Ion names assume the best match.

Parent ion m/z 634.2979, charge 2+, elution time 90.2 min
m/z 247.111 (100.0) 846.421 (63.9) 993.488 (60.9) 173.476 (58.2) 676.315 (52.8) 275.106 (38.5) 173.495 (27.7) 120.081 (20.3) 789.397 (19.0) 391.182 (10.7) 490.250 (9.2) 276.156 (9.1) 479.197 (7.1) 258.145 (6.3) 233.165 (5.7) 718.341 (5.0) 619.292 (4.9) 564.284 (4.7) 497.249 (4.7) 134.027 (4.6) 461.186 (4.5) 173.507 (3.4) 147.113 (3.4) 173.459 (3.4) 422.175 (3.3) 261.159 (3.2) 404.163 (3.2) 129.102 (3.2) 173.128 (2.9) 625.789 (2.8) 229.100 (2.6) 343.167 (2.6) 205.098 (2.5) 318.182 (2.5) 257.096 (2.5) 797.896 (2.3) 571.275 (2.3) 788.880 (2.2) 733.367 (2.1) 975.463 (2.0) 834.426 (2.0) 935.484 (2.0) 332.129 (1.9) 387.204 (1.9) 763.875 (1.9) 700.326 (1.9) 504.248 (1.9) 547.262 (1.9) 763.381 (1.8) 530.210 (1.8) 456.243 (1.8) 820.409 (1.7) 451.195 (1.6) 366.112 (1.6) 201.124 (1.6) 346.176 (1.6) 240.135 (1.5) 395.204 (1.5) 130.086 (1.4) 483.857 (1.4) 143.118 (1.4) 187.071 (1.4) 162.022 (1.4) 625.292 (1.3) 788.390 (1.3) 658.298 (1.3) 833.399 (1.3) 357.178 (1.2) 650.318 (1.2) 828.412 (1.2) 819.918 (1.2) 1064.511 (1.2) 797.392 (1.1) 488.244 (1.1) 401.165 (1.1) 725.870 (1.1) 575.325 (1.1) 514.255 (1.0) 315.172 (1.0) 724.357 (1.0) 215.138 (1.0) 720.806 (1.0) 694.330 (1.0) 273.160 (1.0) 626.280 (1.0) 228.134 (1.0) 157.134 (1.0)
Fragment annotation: 147.113 y1 | 276.156 y2 | 391.182 y3 | 490.250 y4 | 619.292 y5 | 676.315 y6 | 789.397 y7 | 395.204 y7++ | 846.421 y8 | 993.488 y9 | 497.249 y9++ | 275.106 b2 | 422.175 b3 | 479.197 b4 | 129.102 y1-H2O | 130.086 y1-NH3 | 258.145 y2-H2O | 658.298 y6-H2O | 828.412 y8-H2O | 488.244 y9-H2O++ | 257.096 b2-H2O | 404.163 b3-H2O | 461.186 b4-H2O | 134.027 a1 | 247.111 a2 | 625.292 precursor-H2O++ | 625.789 precursor-NH3++ | 187.071 GE internal | 205.098 FG internal | 228.134 GLG internal | 233.165 LF-CO internal | 261.159 LF internal | 318.182 LFG internal | 357.178 GLGE internal | 401.165 GEVD internal | 120.081 imm. F
Likeliest peptide: C[Carboxymethyl]LFGLGEVDEK (very strong)
Modifications: carboxymethylation on C1 | Molecular formula: C55H86N12O20S | Calculated monoisotopic mass: 1266.5802 Da | Precursor mass error: +0.8 ppm | Explained intensity: 73% | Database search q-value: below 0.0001 | Order not shown by the fragments: C1-L2

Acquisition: Species sampled: Sus scrofa. The sample: material: vocal fold; treatment: decellularized. The peptides result from digestion with trypsin. These spectra were measured on Orbitrap Fusion.